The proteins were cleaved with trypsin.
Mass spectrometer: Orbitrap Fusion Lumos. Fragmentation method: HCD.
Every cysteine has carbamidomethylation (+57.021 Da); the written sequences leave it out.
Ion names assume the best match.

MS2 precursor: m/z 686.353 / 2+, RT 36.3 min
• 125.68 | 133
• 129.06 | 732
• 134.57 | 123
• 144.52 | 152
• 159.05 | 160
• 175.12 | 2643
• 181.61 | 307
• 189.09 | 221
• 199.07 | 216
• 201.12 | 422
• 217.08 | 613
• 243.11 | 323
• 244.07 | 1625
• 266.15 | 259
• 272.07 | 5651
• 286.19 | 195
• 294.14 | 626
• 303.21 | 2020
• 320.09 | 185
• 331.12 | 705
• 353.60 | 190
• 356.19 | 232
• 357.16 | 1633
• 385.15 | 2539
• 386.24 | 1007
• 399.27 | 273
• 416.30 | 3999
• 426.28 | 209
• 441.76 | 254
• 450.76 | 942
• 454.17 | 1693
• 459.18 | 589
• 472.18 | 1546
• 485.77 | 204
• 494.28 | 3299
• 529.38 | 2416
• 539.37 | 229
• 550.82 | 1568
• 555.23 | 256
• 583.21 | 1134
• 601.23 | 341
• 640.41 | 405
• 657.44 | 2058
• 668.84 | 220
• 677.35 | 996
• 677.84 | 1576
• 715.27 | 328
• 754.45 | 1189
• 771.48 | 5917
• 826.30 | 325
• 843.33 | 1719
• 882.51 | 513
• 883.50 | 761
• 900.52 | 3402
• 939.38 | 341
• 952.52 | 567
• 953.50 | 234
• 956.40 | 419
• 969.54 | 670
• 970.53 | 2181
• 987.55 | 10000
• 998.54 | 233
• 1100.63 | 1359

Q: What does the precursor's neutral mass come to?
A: Taking the proton mass 1.00728 off the m/z and then multiplying by 2 gives 1370.691 Da.

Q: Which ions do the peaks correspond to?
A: 175.12 -> y1, 303.21 -> y2, 416.30 -> y3, 529.38 -> y4, 657.44 -> y5, 771.48 -> y6, 386.24 -> y6^2+, 900.52 -> y7, 450.76 -> y7^2+, 987.55 -> y8, 494.28 -> y8^2+, 1100.63 -> y9, 550.82 -> y9^2+, 272.07 -> b2, 385.15 -> b3, 472.18 -> b4, 601.23 -> b5, 715.27 -> b6, 843.33 -> b7, 956.40 -> b8, 286.19 -> y2-NH3, 399.27 -> y3-NH3, 640.41 -> y5-NH3, 754.45 -> y6-NH3, 882.51 -> y7-H2O, 883.50 -> y7-NH3, 441.76 -> y7-H2O^2+, 969.54 -> y8-H2O, 970.53 -> y8-NH3, 485.77 -> y8-NH3^2+, 454.17 -> b4-H2O, 583.21 -> b5-H2O, 826.30 -> b7-NH3, 939.38 -> b8-NH3, 244.07 -> a2, 357.16 -> a3, 677.35 -> precursor-H2O^2+, 677.84 -> precursor-NH3^2+, 189.09 -> internal-SE-CO, 199.07 -> internal-SE-H2O, 201.12 -> internal-IS, 217.08 -> internal-SE, 243.11 -> internal-NQ, 331.12 -> internal-SEN, 356.19 -> internal-NQI, 459.18 -> internal-SENQ

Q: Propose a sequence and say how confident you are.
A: (pyro)-ECISENQILKR
Conf.: fairly high